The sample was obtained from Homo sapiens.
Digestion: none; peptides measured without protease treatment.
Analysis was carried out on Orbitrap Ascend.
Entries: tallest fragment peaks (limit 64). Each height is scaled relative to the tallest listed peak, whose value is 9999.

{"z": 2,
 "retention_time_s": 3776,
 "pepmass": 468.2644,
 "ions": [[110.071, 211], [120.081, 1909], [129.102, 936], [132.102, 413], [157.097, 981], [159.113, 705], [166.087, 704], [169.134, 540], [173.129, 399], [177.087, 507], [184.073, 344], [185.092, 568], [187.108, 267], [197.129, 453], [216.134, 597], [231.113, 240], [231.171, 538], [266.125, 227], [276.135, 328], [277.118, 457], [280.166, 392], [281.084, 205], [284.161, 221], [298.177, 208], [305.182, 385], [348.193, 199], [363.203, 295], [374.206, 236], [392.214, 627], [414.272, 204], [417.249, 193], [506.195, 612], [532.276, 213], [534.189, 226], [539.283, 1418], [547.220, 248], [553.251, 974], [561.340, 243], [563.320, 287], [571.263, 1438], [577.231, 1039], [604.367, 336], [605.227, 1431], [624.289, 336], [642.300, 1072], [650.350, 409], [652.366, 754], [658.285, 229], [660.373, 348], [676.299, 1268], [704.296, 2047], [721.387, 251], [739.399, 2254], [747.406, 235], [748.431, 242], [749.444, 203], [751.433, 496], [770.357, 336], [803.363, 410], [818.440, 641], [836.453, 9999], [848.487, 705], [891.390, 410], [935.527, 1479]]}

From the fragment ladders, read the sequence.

Precursor (2+) at m/z 468.2644: neutral mass 934.514 Da.

y-ion series, C-terminus onward, starting at 19.018 (water plus a proton):
y2 177.087: +158.069 = possibly A + S, or G + T (order not shown)
y3 305.182: +128.095 = K
y4 392.214: +87.032 = S
y5 539.283: +147.069 = F
y6 652.366: +113.083 = L/I
y7 739.399: +87.033 = S
y8 836.453: +97.054 = P
Going from the last y ion to the whole peptide (MH+): 99.07 = V

From the N-terminus, the b series, with one proton (1.007) as its origin:
b2 197.129: +196.122 = possibly P + V (order not shown)
b3 284.161: +87.032 = S

Sequence with mass gaps: VPSLFSK<gap 158.069>. L is written for L/I.

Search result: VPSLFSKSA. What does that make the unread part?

- SA: calculated 158.069, observed 158.069
Total: 934.512 Da calculated, 934.514 Da from the precursor.

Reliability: 99%
Assignments:
ion	m/z
immonium F	120.08
PS-CO internal	157.10
a2	169.13
y2	177.09
PS internal	185.09
b2	197.13
SK internal	216.13
PSL-H2O internal	280.17
b3	284.16
PSL internal	298.18
y3	305.18
SLF internal	348.19
FSK internal	363.20
y4-H2O	374.21
y4	392.21
PSLFS internal	532.28
y5	539.28
y6	652.37
PSLFSK internal	660.37
y7-H2O	721.39
y7	739.40
y8-H2O	818.44
y8	836.45
precursor	935.53
Apparently also in the isolation window: GHAASFAQF (2+), giving y1 166.09, b3 266.13, b6 571.26, b7 642.30, b8 770.36